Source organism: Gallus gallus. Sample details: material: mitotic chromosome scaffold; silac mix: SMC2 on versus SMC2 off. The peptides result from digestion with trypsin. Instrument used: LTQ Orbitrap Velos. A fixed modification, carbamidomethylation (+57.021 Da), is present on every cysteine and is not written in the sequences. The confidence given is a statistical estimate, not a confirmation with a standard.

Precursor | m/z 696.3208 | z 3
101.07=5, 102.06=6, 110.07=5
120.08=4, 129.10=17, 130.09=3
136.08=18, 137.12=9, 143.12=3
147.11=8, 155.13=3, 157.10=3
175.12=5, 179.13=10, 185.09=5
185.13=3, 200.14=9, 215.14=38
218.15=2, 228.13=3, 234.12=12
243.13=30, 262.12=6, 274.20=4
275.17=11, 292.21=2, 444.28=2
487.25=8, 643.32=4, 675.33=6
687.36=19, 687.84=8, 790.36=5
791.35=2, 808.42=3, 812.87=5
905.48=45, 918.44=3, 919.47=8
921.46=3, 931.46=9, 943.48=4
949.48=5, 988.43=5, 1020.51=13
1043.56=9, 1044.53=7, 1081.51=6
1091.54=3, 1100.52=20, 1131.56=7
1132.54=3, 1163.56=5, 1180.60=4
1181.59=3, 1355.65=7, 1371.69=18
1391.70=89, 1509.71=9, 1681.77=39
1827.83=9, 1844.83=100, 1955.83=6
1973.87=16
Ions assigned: 147.11: y(1) +K, 218.15: y(2) +A, 275.17: y(3) +G, 487.25: y(5) +PD, 675.33: y(7) +ST, 790.36: y(8) +D, 918.44: y(9) +K, 1081.51: y(10) +Y, 1509.71: y(14), 812.87: y(15) 2+ +D, 1681.77: y(16) +G, 1844.83: y(17) +Y, 1973.87: y(18) +E, 243.13: b(2) +LE, 129.10: y(1)-H2O, 130.09: y(1)-NH3, 200.14: y(2)-H2O, 1827.83: y(17)-NH3, 1955.83: y(18)-H2O, 988.43: b(9)-H2O, 215.14: a(2), 102.06: imm(E), 136.08: imm(Y)
Peptide call: LEYGDNADKYKDSTPDGAK - 0.99
Mods: none; Formula: C89H135N23O35; Error: -4.1 ppm; Explained intensity: 48%; Bond coverage: 13 of 18; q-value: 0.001; Precursor neutral mass: 2085.941 Da